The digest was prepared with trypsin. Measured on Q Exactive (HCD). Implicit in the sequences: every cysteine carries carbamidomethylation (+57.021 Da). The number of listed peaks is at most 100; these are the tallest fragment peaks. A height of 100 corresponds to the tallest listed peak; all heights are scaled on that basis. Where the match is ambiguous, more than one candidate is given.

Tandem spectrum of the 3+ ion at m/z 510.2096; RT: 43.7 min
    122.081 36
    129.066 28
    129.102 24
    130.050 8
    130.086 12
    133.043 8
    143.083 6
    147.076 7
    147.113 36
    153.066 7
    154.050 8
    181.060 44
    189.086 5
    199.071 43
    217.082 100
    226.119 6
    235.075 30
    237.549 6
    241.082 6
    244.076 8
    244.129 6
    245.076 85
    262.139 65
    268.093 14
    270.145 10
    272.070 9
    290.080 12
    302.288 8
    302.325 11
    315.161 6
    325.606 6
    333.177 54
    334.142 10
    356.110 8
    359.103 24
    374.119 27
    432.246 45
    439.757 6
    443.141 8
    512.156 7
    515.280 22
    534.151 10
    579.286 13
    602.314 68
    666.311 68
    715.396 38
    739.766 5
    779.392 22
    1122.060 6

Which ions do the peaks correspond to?
129.102 y(1)-18 | 130.086 y(1)-17 | 133.043 Imm-C(cam) | 147.113 y(1) | 217.082 a(2) | 235.075 int SM(ox) | 244.129 y(2)-18 | 245.076 b(2) | 262.139 y(2) | 272.070 int EC-18 | 290.080 int EC | 333.177 y(3) | 334.142 int SM(ox)V | 356.110 b(3)-18 | 374.119 b(3) | 432.246 y(4) | 515.280 y(5)-64 | 534.151 b(4) | 579.286 y(5) | 602.314 y(6)-64 | 666.311 y(6) | 715.396 y(7)-64 | 779.392 y(7)

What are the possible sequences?
DEECSELSM(ox)VADK (0.99)

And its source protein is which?
Major urinary protein 11 (Mup11, P04938), residues 80 to 92; it is shared, with other genes numbering 16.

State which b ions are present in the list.
b2, b3 and b4.